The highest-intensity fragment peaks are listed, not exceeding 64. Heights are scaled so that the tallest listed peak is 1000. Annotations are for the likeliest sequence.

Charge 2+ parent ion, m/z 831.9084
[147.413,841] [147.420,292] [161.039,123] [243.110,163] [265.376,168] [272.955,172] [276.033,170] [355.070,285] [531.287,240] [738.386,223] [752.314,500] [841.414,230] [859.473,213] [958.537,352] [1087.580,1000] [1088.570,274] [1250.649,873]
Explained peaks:
1087.58 → y10
1250.65 → y11
958.54 → y9
531.29 → y5
859.47 → y8
Assignment: STSHYEVQSLSATPR
P(correct): 90%
Alternatives: none
Modifications: none
Monoisotopic mass: 1661.8009 Da
Intensity explained: 44%
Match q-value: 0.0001
From protein: Uncharacterized protein LOC113497037 (LOC113497037, A0A7E5VVA6)
Residues: 136-150
Species: Trichoplusia ni
Precursor neutral mass: 1661.802 Da
Stretches of unproven order: S1-H4, Q8-L10, S11-R15

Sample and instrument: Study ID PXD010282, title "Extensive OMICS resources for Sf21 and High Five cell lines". Organisms in this study: Spodoptera frugiperda and Trichoplusia ni. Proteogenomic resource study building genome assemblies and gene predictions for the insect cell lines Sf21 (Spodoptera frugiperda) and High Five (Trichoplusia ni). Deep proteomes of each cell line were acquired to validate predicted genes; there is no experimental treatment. The sample: strain: High Five; material: cells; extract: tryptic peptides, high pH reversed-phase prefractionated; method: MaxQuant Andromeda peak list, HCD FTMS. Proteins were proteolysed with trypsin. Note that fragments of known charge are reported as if singly charged.